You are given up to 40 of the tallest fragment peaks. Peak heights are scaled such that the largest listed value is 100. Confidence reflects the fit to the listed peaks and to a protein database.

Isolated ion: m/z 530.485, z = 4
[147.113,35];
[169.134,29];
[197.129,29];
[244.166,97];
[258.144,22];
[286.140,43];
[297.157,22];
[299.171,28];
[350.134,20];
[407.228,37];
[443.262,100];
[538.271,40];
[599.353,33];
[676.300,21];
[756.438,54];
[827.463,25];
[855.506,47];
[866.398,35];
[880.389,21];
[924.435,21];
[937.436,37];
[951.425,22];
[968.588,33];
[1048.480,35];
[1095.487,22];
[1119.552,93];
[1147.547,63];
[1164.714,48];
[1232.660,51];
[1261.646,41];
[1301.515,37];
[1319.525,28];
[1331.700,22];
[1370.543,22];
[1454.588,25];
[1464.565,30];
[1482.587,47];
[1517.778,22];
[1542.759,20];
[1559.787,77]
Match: KFGSVTEC[+57.0215]DVASYVMYPK and a calcium ion in place of two protons (+37.947 Da), position not fixed by the fragments (about even)
Observed mass: 2117.911 Da
Assignments:
[147.113,35] [y1];
[169.134,29] [?];
[197.129,29] [?];
[244.166,97] [y2];
[258.144,22] [internal VAS];
[286.140,43] [?];
[297.157,22] [?];
[299.171,28] [?];
[350.134,20] [?];
[407.228,37] [y3];
[443.262,100] [?];
[538.271,40] [y4];
[599.353,33] [?];
[676.300,21] [?];
[756.438,54] [?];
[827.463,25] [?];
[855.506,47] [?];
[866.398,35] [?];
[880.389,21] [?];
[924.435,21] [?];
[937.436,37] [?];
[951.425,22] [?];
[968.588,33] [?];
[1048.480,35] [?];
[1095.487,22] [?];
[1119.552,93] [?];
[1147.547,63] [?];
[1164.714,48] [?];
[1232.660,51] [?];
[1261.646,41] [?];
[1301.515,37] [b12-H2O];
[1319.525,28] [b12];
[1331.700,22] [?];
[1370.543,22] [y11];
[1454.588,25] [a13];
[1464.565,30] [b13-H2O];
[1482.587,47] [b13];
[1517.778,22] [?];
[1542.759,20] [?];
[1559.787,77] [?]

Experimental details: The specimen is from Sordaria macrospora. Recorded for this sample: material: mycelium; medium: Sordaria Westergaard's medium with 50 nM biotin and 40 mg/L arginine; time: 4 days growth; treatment: biotin boost 10 µM, 30 min; extract: biotin affinity purification (Strep-Tactin). Enzyme: trypsin. Instrument of acquisition: Q Exactive HF. Processing: isotope clusters collapsed and converted to charge 1; other peaks left as measured.